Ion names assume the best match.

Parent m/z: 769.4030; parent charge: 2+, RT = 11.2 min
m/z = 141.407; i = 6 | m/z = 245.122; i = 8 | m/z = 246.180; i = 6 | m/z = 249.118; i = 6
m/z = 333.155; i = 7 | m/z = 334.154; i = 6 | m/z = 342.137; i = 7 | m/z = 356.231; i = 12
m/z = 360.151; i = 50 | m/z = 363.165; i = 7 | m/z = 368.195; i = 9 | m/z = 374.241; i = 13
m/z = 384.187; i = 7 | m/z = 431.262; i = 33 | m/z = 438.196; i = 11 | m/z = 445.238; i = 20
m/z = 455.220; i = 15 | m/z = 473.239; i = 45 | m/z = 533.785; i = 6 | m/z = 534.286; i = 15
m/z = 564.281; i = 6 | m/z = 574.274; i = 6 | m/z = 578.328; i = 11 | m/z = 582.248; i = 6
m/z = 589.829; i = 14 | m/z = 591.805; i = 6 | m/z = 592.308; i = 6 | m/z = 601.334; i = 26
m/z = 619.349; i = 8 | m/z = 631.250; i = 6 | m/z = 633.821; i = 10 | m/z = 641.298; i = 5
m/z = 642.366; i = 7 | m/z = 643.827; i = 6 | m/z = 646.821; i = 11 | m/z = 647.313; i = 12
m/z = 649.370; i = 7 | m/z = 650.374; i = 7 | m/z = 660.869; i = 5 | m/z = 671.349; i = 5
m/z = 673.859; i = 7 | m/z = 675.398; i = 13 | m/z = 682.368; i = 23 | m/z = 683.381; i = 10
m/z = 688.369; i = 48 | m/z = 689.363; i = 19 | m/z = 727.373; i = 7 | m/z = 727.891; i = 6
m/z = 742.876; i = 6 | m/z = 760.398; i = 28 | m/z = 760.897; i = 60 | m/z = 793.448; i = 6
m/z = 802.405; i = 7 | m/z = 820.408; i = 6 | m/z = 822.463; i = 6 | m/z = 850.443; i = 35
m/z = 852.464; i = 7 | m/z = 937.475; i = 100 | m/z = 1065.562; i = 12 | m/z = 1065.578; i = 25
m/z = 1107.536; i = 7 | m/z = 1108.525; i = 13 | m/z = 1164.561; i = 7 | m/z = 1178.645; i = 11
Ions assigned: 246.180 = y(2) | 374.241 = y(3) | 431.262 = y(4) | 578.328 = y(5) | 649.370 = y(6) | 850.443 = y(9) | 937.475 = y(10) | 1065.562 = y(11) | 1178.645 = y(12) | 589.829 = y(12)(2+) | 682.368 = y(14)(2+) | 360.151 = b(4) | 473.239 = b(5) | 601.334 = b(6) | 688.369 = b(7) | 802.405 = b(9) | 1107.536 = b(12) | 1164.561 = b(13) | 646.821 = b(14)(2+) | 356.231 = y(3)-H2O | 673.859 = y(14)-NH3(2+) | 342.137 = b(4)-H2O | 455.220 = b(5)-H2O | 671.349 = b(7)-NH3 | 727.373 = b(8)-H2O | 574.274 = b(13)-NH3(2+) | 445.238 = a(5) | 760.398 = precursor-H2O(2+) | 760.897 = precursor-NH3(2+) | 333.155 = int FGQ | 363.165 = int GSAF
Likeliest peptide: SSGQLKSGGSAFGQVK
Chance of being right: 99%
Elemental formula: C65H108N20O23
Precursor error: +1.2 ppm
Explained intensity: 70%
Bond coverage: 11 of 15
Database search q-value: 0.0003
Measured neutral mass: 1536.791 Da

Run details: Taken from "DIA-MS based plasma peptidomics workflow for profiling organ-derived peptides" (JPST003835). The sample analysed here came from Mus musculus. Conditions of this sample: material: muscle; extract: endogenous peptide extract. No protease was added before measurement. The instrument was timsTOF HT.